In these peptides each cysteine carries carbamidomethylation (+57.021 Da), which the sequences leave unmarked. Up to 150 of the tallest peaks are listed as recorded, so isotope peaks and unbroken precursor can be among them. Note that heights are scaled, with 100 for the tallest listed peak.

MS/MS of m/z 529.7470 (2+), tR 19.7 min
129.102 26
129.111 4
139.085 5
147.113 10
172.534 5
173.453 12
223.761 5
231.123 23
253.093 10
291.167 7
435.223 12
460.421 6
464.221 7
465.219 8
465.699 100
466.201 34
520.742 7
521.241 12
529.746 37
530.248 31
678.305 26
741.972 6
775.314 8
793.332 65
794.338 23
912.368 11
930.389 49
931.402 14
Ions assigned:
- y1, 147.113
- y3, 291.167
- y5, 435.223
- y7, 678.305
- y8, 793.332
- y9, 930.389
- y9++, 465.699
- y1-H2O, 129.102
- y8-H2O, 775.314
- precursor-H2O++, 520.742
- precursor++, 529.746
- int(HD), 253.093
- y9++ iso1, 466.201
- precursor++ iso1, 530.248
- y8 iso1, 794.338
What it could be:
- KHDNEGSGSK, probability 0.99
Molecular formula: C41H67N15O18
Calculated monoisotopic mass: 1057.4789 Da
Precursor mass error: +0.6 ppm
Matched intensity: 79%
Bonds covered: 6 of 9
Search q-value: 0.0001
Protein match: X-ray repair cross-complementing protein 6 (XRCC6, P12956)
Measured neutral mass: 1057.479 Da
Order not shown by the fragments: N4-E5, G6-S7, G8-S9

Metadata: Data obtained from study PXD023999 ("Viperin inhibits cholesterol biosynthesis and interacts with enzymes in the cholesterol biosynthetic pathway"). Derived from Homo sapiens. Sample details: strain: HEK293T; material: cells; genotype: 3x-FLAG empty vector; treatment: anti-FLAG pull-down; extract: anti-FLAG immunoprecipitation. Digestion: trypsin. Mass spectrometer: Orbitrap Fusion. Fragmentation method: HCD.